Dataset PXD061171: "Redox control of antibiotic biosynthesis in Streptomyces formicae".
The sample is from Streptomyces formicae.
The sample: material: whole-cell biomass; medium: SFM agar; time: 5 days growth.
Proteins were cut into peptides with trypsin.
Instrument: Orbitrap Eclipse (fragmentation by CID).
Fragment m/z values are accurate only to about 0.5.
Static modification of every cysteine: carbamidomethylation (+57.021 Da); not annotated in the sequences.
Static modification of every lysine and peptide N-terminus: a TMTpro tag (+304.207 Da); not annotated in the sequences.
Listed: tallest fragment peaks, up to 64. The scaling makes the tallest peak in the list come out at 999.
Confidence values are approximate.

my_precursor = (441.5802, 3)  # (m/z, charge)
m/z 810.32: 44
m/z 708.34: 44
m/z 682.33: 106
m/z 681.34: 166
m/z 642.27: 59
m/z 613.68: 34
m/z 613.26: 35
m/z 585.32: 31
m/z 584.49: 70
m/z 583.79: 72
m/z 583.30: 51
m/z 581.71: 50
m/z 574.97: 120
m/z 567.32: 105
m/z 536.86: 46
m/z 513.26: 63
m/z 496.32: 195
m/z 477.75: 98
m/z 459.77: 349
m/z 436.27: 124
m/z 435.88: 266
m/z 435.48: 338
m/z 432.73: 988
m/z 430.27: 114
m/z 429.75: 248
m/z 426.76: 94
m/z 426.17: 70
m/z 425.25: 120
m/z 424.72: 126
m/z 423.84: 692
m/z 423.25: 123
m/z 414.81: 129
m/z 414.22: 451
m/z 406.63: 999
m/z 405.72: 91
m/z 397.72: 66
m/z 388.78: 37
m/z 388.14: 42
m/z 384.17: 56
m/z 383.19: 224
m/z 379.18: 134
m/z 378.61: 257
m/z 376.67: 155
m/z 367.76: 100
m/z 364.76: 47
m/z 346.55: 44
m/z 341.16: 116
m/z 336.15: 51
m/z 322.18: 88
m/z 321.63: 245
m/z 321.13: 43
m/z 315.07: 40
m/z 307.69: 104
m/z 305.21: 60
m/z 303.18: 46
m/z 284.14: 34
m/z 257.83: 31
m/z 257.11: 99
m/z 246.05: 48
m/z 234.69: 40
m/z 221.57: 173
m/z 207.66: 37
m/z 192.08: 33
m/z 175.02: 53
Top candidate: HAENALHAR
ID confidence: secure
Mods: only the fixed ones; Molecular formula: C50[13C]7H92N18[15N]2O16; Theoretical neutral mass: 1321.7176 Da; Mass error: +0.9 ppm; Intensity explained: 30%; Bonds covered: 8 of 8; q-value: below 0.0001; Protein: L-aspartate oxidase (KY5_4478, A0A291QDB0); Residues: 417-425; Protein's organism: Streptomyces formicae; Neutral mass: 1321.719 Da
Assigned peaks:
y1: 175.02
b1 2+: 221.57
y2: 246.05
b2 2+: 257.11
y5 2+: 284.14
b3 2+: 321.63
y6 2+: 341.16
b4 2+: 378.61
y3: 383.19
y3 isotope: 384.17
a1 or b5 2+: 414.22
precursor-H2O 3+: 435.48
y4: 496.32
b2: 513.26
y5: 567.32
b8 2+: 574.97
b3: 642.27
y6: 681.34